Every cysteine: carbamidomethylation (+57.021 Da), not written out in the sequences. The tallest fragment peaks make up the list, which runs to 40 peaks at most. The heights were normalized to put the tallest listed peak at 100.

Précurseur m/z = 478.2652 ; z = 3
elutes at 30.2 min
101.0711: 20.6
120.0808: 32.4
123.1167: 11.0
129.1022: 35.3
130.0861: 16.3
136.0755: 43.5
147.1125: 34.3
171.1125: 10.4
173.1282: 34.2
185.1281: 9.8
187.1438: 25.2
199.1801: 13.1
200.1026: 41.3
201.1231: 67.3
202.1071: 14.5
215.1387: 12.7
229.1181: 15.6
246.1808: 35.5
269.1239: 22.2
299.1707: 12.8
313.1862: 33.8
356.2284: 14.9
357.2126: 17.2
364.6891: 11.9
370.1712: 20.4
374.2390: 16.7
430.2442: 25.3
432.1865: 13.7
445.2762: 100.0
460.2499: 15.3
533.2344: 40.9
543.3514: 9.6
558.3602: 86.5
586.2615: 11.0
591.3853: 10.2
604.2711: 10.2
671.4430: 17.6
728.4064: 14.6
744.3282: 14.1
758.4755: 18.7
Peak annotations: 101.07 = imm(Q), 129.10 = y1-H2O, 130.09 = y1-NH3, 136.08 = imm(Y), 147.11 = y1, 171.11 = a2, 173.13 = int(SL-CO), 185.13 = int(IA), 200.10 = int(AQ), 201.12 = int(SL), 246.18 = y2, 269.12 = int(PGN), 299.17 = int(AQV), 313.19 = int(IAQ), 356.23 = y3-H2O, 357.21 = y3-NH3, 370.17 = b4, 374.24 = y3, 432.19 = int(PGNY), 445.28 = y4, 533.23 = b5, 558.36 = y5, 586.26 = b6-H2O, 604.27 = b6, 671.44 = y6, 744.33 = b8-H2O, 758.48 = y7
Proposed sequence: TPGNYAASLIAQVK
Est. probability: 99%
Molecular formula: C64H105N17O20; Cleavages seen: 10 of 13; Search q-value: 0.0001; Organism: Acetivibrio thermocellus

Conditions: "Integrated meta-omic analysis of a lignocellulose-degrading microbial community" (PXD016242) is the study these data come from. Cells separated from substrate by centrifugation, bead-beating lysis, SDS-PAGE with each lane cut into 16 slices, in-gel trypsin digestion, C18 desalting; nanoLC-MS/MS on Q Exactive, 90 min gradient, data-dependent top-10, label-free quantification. The sample: organism: SEM1b microbial consortium (Ruminiclostridium thermocellum, Coprothermobacter proteolyticus, Methanothermobacter thermautotrophicus and others); material: cells from culture; medium: spruce cellulose medium; time: 13 h. The digest was prepared with trypsin. MS instrument: Q Exactive | fragmentation: HCD.